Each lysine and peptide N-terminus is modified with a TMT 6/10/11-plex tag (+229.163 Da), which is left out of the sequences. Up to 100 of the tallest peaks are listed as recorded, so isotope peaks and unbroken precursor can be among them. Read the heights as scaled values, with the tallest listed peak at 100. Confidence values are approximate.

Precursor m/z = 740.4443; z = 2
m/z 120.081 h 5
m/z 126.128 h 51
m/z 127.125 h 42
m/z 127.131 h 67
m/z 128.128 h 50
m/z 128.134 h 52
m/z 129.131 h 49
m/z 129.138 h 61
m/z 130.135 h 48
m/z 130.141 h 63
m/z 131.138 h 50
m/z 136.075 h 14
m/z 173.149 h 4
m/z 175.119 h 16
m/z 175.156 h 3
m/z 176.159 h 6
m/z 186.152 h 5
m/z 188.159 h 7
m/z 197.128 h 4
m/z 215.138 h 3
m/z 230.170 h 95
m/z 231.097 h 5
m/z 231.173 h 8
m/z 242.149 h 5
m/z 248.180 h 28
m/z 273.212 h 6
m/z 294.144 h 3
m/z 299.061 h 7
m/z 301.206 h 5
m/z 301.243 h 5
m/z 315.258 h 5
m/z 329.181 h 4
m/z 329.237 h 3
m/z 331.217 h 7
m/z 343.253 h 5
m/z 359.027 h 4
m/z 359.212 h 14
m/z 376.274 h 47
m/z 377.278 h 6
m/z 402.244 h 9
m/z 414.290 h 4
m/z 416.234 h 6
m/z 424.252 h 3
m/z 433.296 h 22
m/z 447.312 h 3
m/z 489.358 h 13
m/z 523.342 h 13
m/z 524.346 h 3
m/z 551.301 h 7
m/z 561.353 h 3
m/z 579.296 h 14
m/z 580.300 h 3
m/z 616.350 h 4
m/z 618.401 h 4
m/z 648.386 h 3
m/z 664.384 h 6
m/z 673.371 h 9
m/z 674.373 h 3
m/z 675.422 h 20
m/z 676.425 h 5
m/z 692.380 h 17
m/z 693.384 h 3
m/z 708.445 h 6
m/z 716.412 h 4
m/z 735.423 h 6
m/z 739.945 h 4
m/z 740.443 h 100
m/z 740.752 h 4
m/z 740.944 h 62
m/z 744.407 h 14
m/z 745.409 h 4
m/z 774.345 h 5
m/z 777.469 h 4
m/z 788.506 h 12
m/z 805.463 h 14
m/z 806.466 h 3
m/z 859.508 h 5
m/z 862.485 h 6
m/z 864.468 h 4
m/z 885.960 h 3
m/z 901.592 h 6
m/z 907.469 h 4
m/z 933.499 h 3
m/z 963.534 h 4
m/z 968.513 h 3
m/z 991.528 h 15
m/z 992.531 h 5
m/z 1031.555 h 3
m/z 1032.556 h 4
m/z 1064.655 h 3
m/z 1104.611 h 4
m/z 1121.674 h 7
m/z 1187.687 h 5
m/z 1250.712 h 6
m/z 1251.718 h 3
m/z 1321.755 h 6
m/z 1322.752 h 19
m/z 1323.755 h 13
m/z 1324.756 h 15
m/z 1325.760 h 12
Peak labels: 126.128 tag reporter, 127.125 tag reporter, 127.131 tag reporter, 128.128 tag reporter, 128.134 tag reporter, 129.131 tag reporter, 129.138 tag reporter, 130.135 tag reporter, 130.141 tag reporter, 131.138 tag reporter, 136.075 immonium Y, 230.170 tag ion, 231.173 tag ion iso1, 331.217 a1, 359.212 b1, 376.274 y1, 377.278 y1 iso1, 416.234 b2, 489.358 y2, 551.301 a3, 579.296 b3, 580.300 b3 iso1, 618.401 y3, 664.384 a4, 675.422 y4, 676.425 y4 iso1, 692.380 b4, 693.384 b4 iso1, 740.443 prec++, 740.944 prec++ iso1, 777.469 a5, 788.506 y5, 805.463 b5, 806.466 b5 iso1, 862.485 b6, 901.592 y6, 963.534 a7, 991.528 b7, 992.531 b7 iso1, 1064.655 y7, 1104.611 b8, 1121.674 y8
Potential peptides: {"EGYLLGEIK": "firm"}
Molecular formula: C63[13C]8H116N12[15N]2O19
Calculated monoisotopic mass: 1478.8750 Da
Matched intensity: 74%
Bond coverage: 8 of 8

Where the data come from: Organism(s): Drosophila melanogaster. Conditions of this sample: run type: fraction series; strain: w1118; material: thorax (skeletal muscle), male; mixed conditions: age 1 week and 8 weeks; fraction: 4. Digestion enzyme: trypsin. Fragmentation was carried out by HCD, with Orbitrap Fusion as the instrument.